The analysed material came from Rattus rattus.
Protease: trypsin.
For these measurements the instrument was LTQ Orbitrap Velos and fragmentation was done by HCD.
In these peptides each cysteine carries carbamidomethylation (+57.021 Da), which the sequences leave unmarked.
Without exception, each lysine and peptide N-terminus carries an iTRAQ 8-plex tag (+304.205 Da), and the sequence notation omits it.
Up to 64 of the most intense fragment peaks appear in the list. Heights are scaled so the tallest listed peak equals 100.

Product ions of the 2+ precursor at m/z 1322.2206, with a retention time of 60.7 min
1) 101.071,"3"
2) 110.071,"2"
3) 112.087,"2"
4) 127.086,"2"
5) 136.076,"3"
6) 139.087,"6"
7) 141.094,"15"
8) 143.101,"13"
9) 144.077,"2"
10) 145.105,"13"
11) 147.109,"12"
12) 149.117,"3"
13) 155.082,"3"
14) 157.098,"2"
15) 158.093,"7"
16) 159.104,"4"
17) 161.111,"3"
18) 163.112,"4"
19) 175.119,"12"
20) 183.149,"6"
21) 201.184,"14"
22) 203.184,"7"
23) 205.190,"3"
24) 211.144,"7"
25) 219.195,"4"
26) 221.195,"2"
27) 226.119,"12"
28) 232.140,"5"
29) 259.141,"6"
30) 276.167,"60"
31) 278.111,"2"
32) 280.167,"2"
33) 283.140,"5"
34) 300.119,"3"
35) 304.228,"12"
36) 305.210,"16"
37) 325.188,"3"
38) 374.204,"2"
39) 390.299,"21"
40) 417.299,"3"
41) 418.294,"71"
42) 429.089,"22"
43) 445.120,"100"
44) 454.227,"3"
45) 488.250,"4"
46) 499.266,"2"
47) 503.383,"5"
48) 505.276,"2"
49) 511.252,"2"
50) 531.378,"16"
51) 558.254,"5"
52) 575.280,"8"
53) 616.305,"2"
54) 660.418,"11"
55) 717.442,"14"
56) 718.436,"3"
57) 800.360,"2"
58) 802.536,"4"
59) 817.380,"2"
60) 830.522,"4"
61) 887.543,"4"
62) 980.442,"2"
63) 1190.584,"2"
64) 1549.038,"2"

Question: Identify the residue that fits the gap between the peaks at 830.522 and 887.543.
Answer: Gap 57.021: glycine (G), residue mass 57.021.

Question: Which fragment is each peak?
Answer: 175.119 (y1), 276.167 (y2), 575.280 (y5), 817.380 (y7), 980.442 (y8), 1190.584 (y10), 418.294 (b1), 531.378 (b2), 660.418 (b3), 717.442 (b4), 830.522 (b5), 887.543 (b6), 158.093 (y1-NH3), 259.141 (y2-NH3), 558.254 (y5-NH3), 800.360 (y7-NH3), 390.299 (a1), 503.383 (a2), 802.536 (a5), 127.086 (internal GP-CO), 155.082 (internal GP), 183.149 (internal LP-CO), 211.144 (internal LP), 226.119 (internal PQ), 278.111 (internal YN), 283.140 (internal GPQ), 300.119 (internal PSD), 325.188 (internal PQV), 374.204 (internal PLY), 454.227 (internal PQVE), 488.250 (internal PLYN), 616.305 (internal PLYNQ), 101.071 (immonium Q), 112.087 (immonium R-NH3), 136.076 (immonium Y), 305.210 (whole tag), 718.436 (b4+i)

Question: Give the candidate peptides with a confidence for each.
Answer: ILEGLGPQVELPLYNQPSDTR
Probability: 99%